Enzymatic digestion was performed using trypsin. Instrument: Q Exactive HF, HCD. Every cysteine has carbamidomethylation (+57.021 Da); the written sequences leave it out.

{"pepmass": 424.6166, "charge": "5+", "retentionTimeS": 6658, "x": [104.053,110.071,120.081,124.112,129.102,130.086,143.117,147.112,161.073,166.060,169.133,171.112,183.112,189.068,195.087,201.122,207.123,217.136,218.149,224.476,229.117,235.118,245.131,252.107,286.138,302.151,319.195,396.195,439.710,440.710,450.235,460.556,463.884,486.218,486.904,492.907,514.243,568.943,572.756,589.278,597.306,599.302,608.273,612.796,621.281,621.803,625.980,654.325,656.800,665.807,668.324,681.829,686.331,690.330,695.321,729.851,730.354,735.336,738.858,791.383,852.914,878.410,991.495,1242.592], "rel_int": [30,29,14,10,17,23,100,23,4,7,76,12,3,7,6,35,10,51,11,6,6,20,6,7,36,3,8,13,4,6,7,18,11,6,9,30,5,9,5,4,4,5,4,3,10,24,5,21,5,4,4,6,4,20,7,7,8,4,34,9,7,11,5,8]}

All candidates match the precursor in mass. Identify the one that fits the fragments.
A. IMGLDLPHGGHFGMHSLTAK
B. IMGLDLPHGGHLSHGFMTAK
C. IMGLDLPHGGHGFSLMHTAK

Option B. Matching the b and y ions to the spectrum gives 14 for A, 21 for B and 14 for C.

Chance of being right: 99%
Matched peaks: 143.12 = int. GL-CO | 217.14 = a2 | 286.14 = int. GLD | 201.12 = y2-NH3 | 738.86 = y14²⁺ | 492.91 = y14³⁺ | 104.05 = M immonium | 110.07 = H immonium | 621.80 = y12²⁺ | 130.09 = y1-NH3 | 147.11 = y1 | 654.33 = y6 | 690.33 = y13²⁺ | 235.12 = int. PH | 460.56 = y13³⁺ | 129.10 = y1-H2O | 120.08 = F immonium | 396.20 = y7²⁺ | 171.11 = int. GL | 878.41 = y8 | 218.15 = y2 | 207.12 = int. PH-CO | 791.38 = y7 | 568.94 = y16³⁺ | 319.20 = y3 | 1242.59 = y12 | 730.35 = y14-H2O²⁺+i | 252.11 = int. HGG | 852.91 = y16²⁺ | 189.07 = int. MG | 729.85 = y14-H2O²⁺ | 450.24 = y4 | 245.13 = b2 | 195.09 = int. HG | 229.12 = int. LD | 486.22 = int. PHGGH | 991.50 = b10 | 599.30 = int. PHGGHL | 597.31 = y5 | 161.07 = int. MG-CO | 439.71 = y8²⁺ | 302.15 = b3 | 612.80 = y12-H2O²⁺